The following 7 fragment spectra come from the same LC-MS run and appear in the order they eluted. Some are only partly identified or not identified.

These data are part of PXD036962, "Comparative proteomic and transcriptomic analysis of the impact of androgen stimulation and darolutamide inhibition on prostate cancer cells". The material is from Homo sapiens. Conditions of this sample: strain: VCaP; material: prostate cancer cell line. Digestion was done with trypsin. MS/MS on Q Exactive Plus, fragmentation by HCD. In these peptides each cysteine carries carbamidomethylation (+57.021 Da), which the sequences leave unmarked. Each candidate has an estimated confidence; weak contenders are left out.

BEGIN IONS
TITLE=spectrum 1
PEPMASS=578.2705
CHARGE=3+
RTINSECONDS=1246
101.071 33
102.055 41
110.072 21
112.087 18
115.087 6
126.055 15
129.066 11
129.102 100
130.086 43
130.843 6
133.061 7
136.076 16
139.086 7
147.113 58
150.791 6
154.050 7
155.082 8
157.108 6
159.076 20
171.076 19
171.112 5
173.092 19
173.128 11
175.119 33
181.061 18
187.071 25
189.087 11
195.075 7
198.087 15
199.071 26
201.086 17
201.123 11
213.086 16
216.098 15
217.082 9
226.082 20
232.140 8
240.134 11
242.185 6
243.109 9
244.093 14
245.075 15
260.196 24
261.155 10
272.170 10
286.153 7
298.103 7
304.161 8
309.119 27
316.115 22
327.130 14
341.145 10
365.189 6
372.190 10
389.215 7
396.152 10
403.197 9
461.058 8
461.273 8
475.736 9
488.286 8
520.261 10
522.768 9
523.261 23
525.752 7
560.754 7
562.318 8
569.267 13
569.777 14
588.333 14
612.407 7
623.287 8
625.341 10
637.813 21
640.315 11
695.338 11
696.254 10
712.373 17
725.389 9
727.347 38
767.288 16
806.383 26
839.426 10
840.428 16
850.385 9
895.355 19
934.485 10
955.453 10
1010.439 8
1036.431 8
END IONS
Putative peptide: ESQNPDQKDETNSIK (almost certain, 98%)
Assigned peaks:
101.071 → imm Q
102.055 → a(1)
129.102 → y(1)-18
130.086 → y(1)-17
147.113 → y(1)
189.087 → a(2)
199.071 → b(2)-18
217.082 → b(2)
242.185 → y(2)-18
260.196 → y(2)
327.130 → b(3)-18
341.145 → int PDQ
372.190 → int DQK
461.273 → y(4)
522.768 → y(9)-18^2
523.261 → y(9)-17^2
562.318 → y(5)
637.813 → y(11)^2
806.383 → y(7)
934.485 → y(8)
Probably co-isolated: DAENHEAQLK, 2+, precursor 577.77. Ions: b(2) 187.071, b(3) 316.115, y(5) 588.333, b(6) 696.254, y(6) 725.389, b(8) 895.355

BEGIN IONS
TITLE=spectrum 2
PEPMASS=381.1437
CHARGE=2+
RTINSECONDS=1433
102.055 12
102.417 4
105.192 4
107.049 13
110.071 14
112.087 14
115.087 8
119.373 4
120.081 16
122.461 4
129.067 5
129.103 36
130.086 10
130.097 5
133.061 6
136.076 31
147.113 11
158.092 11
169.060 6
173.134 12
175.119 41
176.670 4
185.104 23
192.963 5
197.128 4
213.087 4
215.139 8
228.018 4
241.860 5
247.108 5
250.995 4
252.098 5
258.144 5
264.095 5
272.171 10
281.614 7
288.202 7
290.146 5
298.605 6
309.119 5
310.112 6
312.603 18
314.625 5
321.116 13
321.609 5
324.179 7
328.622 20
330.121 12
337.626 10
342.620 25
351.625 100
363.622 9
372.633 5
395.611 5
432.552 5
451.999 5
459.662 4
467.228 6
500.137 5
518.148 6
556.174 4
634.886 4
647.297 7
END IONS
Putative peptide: no peptide assigned

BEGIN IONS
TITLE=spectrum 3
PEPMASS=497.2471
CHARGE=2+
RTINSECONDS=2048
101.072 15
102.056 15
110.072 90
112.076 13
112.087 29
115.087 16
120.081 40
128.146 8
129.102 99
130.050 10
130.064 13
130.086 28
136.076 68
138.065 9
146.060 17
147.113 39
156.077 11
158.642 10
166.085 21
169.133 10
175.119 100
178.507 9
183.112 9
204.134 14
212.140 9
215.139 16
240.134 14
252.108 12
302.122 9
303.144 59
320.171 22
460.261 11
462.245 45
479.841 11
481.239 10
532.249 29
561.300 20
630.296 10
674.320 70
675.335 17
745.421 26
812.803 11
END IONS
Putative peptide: unassigned

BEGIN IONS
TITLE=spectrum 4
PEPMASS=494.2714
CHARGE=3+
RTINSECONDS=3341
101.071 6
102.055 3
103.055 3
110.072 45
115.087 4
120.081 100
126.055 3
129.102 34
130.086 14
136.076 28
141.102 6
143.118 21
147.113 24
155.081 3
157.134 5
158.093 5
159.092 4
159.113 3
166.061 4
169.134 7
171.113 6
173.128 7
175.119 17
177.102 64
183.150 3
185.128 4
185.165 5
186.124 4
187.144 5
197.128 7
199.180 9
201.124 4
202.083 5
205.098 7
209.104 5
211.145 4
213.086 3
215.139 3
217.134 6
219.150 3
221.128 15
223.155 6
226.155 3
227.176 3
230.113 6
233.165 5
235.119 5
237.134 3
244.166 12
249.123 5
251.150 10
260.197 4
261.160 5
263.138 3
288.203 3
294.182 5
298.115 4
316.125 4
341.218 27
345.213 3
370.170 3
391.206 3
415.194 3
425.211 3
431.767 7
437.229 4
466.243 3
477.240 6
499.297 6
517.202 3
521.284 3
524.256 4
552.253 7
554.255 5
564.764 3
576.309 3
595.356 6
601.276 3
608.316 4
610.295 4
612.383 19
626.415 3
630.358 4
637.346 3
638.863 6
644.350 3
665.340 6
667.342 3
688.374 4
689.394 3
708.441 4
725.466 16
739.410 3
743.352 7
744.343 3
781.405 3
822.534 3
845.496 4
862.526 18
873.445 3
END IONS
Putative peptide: no confident match

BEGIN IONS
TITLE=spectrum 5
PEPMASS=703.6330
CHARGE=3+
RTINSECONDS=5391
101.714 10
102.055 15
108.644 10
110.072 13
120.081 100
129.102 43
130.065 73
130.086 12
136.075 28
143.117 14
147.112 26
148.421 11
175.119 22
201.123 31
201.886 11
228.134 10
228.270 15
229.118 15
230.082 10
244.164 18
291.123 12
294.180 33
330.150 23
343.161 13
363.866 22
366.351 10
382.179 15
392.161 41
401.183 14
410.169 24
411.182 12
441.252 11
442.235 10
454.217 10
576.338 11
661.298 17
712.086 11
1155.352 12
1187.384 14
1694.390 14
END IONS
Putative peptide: no reliable match

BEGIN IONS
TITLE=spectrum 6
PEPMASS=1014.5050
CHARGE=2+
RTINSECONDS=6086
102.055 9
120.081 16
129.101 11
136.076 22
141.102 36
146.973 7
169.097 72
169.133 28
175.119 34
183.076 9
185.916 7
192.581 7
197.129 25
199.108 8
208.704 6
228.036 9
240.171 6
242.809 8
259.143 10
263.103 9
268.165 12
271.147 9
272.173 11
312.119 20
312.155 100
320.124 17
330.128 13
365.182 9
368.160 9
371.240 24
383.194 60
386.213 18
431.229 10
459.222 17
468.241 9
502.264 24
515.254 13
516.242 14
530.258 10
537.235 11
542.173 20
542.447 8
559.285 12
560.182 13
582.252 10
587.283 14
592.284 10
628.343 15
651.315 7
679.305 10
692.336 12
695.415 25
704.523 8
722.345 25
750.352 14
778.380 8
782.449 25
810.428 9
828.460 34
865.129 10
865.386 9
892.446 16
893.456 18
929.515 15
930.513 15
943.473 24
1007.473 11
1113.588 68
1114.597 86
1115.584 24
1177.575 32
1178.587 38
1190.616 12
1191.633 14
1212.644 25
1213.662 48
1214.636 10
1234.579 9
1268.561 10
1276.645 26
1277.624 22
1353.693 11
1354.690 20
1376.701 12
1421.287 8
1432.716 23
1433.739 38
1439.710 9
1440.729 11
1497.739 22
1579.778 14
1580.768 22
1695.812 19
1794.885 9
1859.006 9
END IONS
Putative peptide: none found
Several fragments fit a peptide of similar m/z: APVDFGYVGIDSILEQM[Oxidation]R, 2+, precursor 1013.50. Ions: b(2) 169.097, y(1) 175.119, b(3) 268.165, b(4) 383.194, b(5) 530.258, b(6) 587.283, y(5) 692.336, y(12) 1439.710

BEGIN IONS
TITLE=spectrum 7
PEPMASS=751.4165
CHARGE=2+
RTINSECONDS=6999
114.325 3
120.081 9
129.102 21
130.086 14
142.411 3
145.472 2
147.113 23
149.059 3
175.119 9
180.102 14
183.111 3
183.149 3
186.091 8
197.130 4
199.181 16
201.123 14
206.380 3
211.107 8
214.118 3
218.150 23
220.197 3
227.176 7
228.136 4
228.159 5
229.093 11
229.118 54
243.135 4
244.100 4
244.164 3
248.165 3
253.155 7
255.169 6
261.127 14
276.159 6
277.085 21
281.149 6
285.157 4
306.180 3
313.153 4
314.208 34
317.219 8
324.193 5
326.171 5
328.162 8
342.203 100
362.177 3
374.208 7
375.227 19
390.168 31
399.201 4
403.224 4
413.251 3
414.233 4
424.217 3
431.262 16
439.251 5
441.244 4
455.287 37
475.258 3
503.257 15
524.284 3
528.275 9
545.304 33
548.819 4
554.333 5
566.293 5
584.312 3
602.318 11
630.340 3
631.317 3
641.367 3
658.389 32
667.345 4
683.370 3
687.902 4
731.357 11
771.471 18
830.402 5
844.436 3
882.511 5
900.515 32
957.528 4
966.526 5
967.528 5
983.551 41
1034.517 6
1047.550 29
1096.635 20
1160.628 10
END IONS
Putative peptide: not identified